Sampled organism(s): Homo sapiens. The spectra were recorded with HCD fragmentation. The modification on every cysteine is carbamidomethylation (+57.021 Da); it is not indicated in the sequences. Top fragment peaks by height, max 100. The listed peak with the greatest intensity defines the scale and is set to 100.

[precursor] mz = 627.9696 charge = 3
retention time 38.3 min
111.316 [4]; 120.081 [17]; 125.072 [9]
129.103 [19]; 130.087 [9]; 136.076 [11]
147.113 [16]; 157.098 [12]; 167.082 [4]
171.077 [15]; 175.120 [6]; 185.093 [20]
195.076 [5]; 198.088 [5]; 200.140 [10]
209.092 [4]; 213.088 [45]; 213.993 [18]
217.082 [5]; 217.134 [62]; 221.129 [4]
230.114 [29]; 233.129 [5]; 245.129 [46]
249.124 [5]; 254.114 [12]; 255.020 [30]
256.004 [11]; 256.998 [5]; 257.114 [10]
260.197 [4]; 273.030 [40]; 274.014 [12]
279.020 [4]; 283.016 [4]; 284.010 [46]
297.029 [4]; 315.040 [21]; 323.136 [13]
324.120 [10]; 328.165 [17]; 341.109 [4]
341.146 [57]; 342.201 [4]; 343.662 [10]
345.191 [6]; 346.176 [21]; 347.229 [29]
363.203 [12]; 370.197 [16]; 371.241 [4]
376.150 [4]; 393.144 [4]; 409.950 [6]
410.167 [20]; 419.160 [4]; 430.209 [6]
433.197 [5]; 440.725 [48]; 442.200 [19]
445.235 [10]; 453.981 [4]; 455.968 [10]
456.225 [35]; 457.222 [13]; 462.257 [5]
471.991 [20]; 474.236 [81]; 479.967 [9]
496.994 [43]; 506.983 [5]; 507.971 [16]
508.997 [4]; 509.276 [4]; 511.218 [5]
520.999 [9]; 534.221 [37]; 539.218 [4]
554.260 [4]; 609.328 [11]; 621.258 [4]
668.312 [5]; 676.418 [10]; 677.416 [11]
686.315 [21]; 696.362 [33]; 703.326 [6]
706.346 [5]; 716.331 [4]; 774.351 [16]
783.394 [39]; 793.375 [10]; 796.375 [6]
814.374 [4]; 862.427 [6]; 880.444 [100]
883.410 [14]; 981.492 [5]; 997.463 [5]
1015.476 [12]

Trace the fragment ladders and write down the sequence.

The neutral mass calculated from the precursor m/z 627.9696 and charge 3+ is 1880.887 Da.

Beginning at water plus a proton (19.018), read the y ions from the C-terminus:
y1 147.113: +128.095 = K
y2 260.197: +113.084 = L/I
y3 347.229: +87.032 = S
y4 462.257: +115.028 = D
y5 609.328: +147.071 = F
y6 696.362: +87.034 = S
y7 783.394: +87.032 = S
y8 880.444: +97.050 = P
y9 981.492: +101.048 = T
From the final y ion to the whole peptide (MH+): 900.40 = an unresolved gap

b ions, from the N-terminus, starting at a proton (1.007):
b2 245.129: +244.122 = a gap (could be F + P, or L/I + M, in either order)
b3 346.176: +101.047 = T
b4 474.236: +128.060 = Q
b6 686.315: +212.079 = a gap (could be D + P, in either order)
b7 814.374: +128.059 = Q

The complement of y 981.492 lies 87.04 from b 814.374: S

Result: (244.122 Da)TQ(212.079 Da)QSTPSSFDSLK, incomplete where a mass is shown. L stands for leucine or isoleucine, which have the same mass.

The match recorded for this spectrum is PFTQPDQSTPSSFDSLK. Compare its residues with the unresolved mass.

- PF: calculated 244.121, observed 244.122
- PD: calculated 212.080, observed 212.079
Whole peptide: calculated 1880.879 Da, measured 1880.887.

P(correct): 0.99
Identified fragments: 120.081 (imm F); 129.103 (y1-H2O); 130.087 (y1-NH3); 147.113 (y1); 157.098 (int PS-CO); 167.082 (int PS-H2O); 185.093 (int PS); 213.088 (int PD); 217.134 (a2); 221.129 (int FT-CO); 230.114 (int TQ); 245.129 (b2); 249.124 (int FT); 260.197 (y2); 328.165 (b3-H2O); 341.146 (int QPD); 346.176 (b3); 347.229 (y3); 440.725 (y8^2); 445.235 (y4-NH3); 456.225 (b4-H2O); 462.257 (y4); 474.236 (b4); 534.221 (int PSSFD); 554.260 (b5-NH3); 609.328 (y5); 668.312 (b6-H2O); 686.315 (b6); 696.362 (y6); 783.394 (y7); 814.374 (b7); 862.427 (y8-H2O); 880.444 (y8); 981.492 (y9)